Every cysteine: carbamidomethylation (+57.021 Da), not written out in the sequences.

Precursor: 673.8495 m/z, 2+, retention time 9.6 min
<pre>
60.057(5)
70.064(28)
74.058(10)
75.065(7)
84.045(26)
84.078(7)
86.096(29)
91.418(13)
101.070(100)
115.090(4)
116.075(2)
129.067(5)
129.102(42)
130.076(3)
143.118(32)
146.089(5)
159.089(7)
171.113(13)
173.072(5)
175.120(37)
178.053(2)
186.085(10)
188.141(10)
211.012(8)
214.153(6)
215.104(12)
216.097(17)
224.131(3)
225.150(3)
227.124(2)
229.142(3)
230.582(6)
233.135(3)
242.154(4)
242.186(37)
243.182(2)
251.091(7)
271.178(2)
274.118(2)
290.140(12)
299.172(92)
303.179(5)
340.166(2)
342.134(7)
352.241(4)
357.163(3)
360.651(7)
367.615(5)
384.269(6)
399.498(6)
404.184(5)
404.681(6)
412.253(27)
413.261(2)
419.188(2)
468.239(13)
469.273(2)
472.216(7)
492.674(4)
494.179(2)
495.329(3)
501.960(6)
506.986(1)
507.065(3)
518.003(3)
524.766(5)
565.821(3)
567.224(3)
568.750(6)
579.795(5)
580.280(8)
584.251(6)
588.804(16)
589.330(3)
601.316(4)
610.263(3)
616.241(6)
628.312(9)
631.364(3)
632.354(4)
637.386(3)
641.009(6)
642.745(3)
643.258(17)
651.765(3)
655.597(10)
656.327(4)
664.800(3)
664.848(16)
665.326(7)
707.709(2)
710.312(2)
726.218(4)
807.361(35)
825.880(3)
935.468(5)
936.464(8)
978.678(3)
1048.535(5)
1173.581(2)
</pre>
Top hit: GLQLKPQYEDR
How sure: almost certain, 99%
Alternative assignments: none found
Modifications: none
Theoretical neutral mass: 1345.6990 Da
Mass error: -10.8 ppm
Backbone bonds with an ion: 7 of 10
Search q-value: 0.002
Source protein: Oleosin (BOLC2T11502H, A0A3P6DW75)
Protein positions: 16-26
Species: Brassica oleracea
Observed mass: 1345.684 Da
Residues the ladder does not order: G1-L2, Q7-Y8, E9-D10
What each peak is: 70.064 imm(P), 84.045 imm(E-H2O), 86.096 imm(L/I), 101.070 imm(Q), 143.118 a2, 171.113 b2, 175.120 y1, 271.178 a3, 299.172 b3, 404.184 y6²⁺, 412.253 b4, 419.188 y3, 468.239 y7²⁺, 524.766 y8²⁺, 579.795 y9-H2O²⁺, 580.280 y9-NH3²⁺, 588.804 y9²⁺, 664.848 precursor-H2O²⁺, 710.312 y5, 807.361 y6, 935.468 y7, 1048.535 y8

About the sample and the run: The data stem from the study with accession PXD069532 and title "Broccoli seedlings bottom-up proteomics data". The material is from Brassica oleracea var. italica. Recorded for this sample: material: seedlings. The digest was prepared with trypsin. Acquired on 6550 iFunnel Q-TOF LC/MS with HCD.